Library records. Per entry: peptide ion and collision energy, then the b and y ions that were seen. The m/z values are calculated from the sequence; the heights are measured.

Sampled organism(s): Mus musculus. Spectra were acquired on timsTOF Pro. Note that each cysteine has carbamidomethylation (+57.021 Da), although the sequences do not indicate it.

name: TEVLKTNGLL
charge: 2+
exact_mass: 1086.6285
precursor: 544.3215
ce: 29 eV
mz: [330.17, 443.25, 517.30, 571.34, 645.39, 672.39, 758.48, 786.44, 843.46, 857.55, 956.54, 986.59]
intensity: [230, 268, 98, 230, 370, 72, 438, 113, 294, 1000, 189, 162]
ann: ["b3+", "b4+", "y5+", "b5+", "y6+", "b6+", "y7+", "b7+", "b8+", "y8+", "b9+", "y9+"]

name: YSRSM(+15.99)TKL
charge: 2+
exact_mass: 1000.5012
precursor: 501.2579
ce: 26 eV
mz: [494.24, 595.31, 641.27, 742.32, 751.41, 870.41]
intensity: [421, 331, 1000, 571, 353, 316]
ann: ["b4+", "y5+", "b5+", "b6+", "y6+", "b7+"]

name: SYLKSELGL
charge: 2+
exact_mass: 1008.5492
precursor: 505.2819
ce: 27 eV
mz: [492.28, 579.31, 646.38, 708.36, 759.46, 821.44, 878.46, 922.52]
intensity: [565, 1000, 636, 242, 323, 455, 333, 545]
ann: ["b4+", "b5+", "y6+", "b6+", "y7+", "b7+", "b8+", "y8+"]

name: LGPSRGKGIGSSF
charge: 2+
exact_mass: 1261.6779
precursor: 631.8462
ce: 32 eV
mz: [397.17, 511.30, 568.32, 696.42, 752.39, 753.44, 866.52, 923.54, 995.53, 1010.57, 1097.61]
intensity: [380, 260, 591, 141, 148, 549, 1000, 430, 246, 289, 218]
ann: ["y4+", "b5+", "b6+", "b7+", "y8+", "b8+", "b9+", "b10+", "y10+", "b11+", "b12+"]

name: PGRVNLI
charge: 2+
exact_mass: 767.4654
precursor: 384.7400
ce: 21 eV
mz: [311.18, 410.25, 524.29, 614.40, 637.38, 671.42]
intensity: [158, 201, 1000, 174, 617, 601]
ann: ["b3+", "b4+", "b5+", "y5+", "b6+", "y6+"]

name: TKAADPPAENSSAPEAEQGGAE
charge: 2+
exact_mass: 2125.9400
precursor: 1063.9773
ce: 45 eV
mz: [333.14, 372.22, 461.20, 487.25, 584.30, 590.24, 661.28, 681.36, 881.44, 887.37, 958.41, 995.48, 1045.44, 1082.51]
intensity: [187, 287, 117, 1000, 234, 304, 438, 427, 123, 468, 398, 140, 368, 164]
ann: ["y4+", "b4+", "y5+", "b5+", "b6+", "y6+", "y7+", "b7+", "b9+", "y9+", "y10+", "b10+", "y11+", "b11+"]

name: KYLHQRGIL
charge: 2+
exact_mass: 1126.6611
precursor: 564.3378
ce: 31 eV
mz: [405.25, 458.31, 542.31, 586.37, 670.37, 723.43, 836.51, 883.49, 996.57, 999.57]
intensity: [175, 270, 127, 508, 259, 1000, 423, 275, 180, 450]
ann: ["b3+", "y4+", "b4+", "y5+", "b5+", "y6+", "y7+", "b7+", "b8+", "y8+"]

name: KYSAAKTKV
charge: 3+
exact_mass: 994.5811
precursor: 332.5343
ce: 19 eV
mz: [347.23, 434.25, 439.76, 450.23, 475.32, 546.36, 617.40, 704.43, 750.41]
intensity: [862, 724, 1000, 598, 782, 839, 712, 862, 207]
ann: ["y3+", "y8++", "b8++", "b4+", "y4+", "y5+", "y6+", "y7+", "b7+"]

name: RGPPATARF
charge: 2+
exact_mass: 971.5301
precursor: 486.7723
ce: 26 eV
mz: [322.19, 479.27, 565.31, 580.32, 651.36, 662.36, 759.41, 816.44]
intensity: [692, 877, 369, 831, 846, 277, 1000, 938]
ann: ["y2+", "b5+", "y5+", "b6+", "b7+", "y6+", "y7+", "y8+"]

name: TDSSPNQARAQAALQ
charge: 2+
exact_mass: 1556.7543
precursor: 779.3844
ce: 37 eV
mz: [304.11, 331.20, 391.15, 402.23, 530.29, 601.33, 757.43, 801.34, 828.47, 956.53, 957.44, 1028.48]
intensity: [785, 646, 937, 848, 658, 823, 709, 405, 1000, 519, 253, 684]
ann: ["b3+", "y3+", "b4+", "y4+", "y5+", "y6+", "y7+", "b8+", "y8+", "y9+", "b9+", "b10+"]

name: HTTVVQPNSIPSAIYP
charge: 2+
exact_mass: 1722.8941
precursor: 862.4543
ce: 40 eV
mz: [538.30, 647.34, 666.36, 877.45, 964.48, 1058.55, 1077.57]
intensity: [490, 438, 1000, 583, 312, 281, 531]
ann: ["b5+", "y6+", "b6+", "b8+", "b9+", "y10+", "b10+"]

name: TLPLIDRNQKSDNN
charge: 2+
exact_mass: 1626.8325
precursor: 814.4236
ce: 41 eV
mz: [312.19, 425.28, 449.16, 538.36, 577.26, 653.39, 705.32, 809.49, 923.53, 975.46, 1051.59, 1090.49]
intensity: [823, 646, 316, 481, 759, 304, 620, 810, 1000, 114, 443, 291]
ann: ["b3+", "b4+", "y4+", "b5+", "y5+", "b6+", "y6+", "b7+", "b8+", "y8+", "b9+", "y9+"]

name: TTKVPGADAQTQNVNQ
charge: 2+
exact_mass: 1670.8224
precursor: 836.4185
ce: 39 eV
mz: [360.19, 430.27, 474.23, 584.34, 602.29, 655.38, 703.34, 770.40, 841.44, 902.43, 1070.55]
intensity: [773, 1000, 293, 507, 586, 173, 293, 653, 267, 680, 147]
ann: ["y3+", "b4+", "y4+", "b6+", "y5+", "b7+", "y6+", "b8+", "b9+", "y8+", "b11+"]